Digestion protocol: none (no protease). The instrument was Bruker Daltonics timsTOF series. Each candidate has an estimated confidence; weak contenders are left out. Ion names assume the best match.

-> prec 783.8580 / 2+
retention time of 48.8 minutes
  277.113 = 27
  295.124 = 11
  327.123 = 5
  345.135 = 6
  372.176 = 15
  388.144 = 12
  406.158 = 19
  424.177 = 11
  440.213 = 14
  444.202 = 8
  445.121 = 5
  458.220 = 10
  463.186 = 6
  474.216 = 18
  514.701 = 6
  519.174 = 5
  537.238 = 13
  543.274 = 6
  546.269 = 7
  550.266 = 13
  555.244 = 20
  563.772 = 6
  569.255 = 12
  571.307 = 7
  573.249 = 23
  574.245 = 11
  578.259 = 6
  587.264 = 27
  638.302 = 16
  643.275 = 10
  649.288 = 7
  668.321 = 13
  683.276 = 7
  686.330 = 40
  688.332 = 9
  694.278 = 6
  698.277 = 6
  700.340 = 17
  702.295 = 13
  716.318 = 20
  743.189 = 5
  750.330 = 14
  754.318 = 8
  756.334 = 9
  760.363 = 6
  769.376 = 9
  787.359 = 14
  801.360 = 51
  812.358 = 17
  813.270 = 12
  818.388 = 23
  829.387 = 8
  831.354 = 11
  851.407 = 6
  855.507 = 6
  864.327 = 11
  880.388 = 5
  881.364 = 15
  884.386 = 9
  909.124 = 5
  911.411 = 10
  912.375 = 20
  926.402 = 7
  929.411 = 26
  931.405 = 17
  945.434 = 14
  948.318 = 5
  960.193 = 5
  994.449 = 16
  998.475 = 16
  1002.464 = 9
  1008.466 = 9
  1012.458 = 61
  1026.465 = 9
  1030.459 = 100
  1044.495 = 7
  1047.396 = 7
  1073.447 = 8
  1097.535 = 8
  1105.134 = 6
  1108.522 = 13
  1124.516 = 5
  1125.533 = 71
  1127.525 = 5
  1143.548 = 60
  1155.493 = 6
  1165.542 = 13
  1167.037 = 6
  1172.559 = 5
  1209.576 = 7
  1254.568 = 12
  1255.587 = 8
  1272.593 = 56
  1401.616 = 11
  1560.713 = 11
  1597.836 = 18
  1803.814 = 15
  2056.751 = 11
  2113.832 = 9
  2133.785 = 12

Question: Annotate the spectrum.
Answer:
295.124  y2+
424.177  y3+
537.238  y4+
638.302  y5+
881.364  y7+
994.449  y8+
444.202  b4+
573.249  b5+
686.330  b6+
801.360  b7+
929.411  b8+
1030.459  b9+
1143.548  b10+
1272.593  b11+
1401.616  b12+
277.113  y2-H2O+
406.158  y3-H2O+
864.327  y7-NH3+
555.244  b5-H2O+
668.321  b6-H2O+
911.411  b8-H2O+
912.375  b8-NH3+
1012.458  b9-H2O+
1125.533  b10-H2O+
1254.568  b11-H2O+
1255.587  b11-NH3+
1002.464  a9+
327.123  internal TQD-H2O
345.135  internal TQD
372.176  internal LEE
458.220  internal LDQT
574.245  b5+ 13C

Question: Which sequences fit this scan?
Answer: VTQDELDQTLEEF
P(correct): 0.99

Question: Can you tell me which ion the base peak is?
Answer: For m/z 1030.459, the assignment is b9+: the first 9 residues (VTQDELDQT), charge 1+.

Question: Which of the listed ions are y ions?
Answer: y2, y3, y4, y5, y7 and y8.